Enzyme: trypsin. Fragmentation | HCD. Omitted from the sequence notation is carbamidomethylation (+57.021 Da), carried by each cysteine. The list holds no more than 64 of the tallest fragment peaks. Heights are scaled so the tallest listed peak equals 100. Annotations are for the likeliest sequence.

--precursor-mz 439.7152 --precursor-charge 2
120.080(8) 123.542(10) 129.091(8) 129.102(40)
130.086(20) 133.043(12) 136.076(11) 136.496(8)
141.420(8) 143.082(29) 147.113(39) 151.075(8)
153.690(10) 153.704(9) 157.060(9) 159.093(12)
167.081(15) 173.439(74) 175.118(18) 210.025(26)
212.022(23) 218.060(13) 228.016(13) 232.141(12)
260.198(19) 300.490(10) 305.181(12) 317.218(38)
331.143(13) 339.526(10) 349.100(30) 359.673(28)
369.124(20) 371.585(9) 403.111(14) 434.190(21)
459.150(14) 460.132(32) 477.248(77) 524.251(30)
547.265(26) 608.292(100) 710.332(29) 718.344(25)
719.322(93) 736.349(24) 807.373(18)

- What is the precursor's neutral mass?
  Computed: 877.416 Da. Method: (m/z − 1.00728) × 2.

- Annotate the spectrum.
  y1+ 147.113; y2+ 260.198; y3+ 317.218; y4+ 477.248; y5+ 608.292; y6+ 736.349; b2+ 143.082; y1-H2O+ 129.102; y1-NH3+ 130.086; y6-NH3+ 719.322; internal-CG 218.060; internal-AQM 331.143; internal-MCG 349.100; immonium C(cam) 133.043

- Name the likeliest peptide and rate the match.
  1. AAQMCGLK 99%

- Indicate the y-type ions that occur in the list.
  y1, y2, y3, y4, y5 and y6.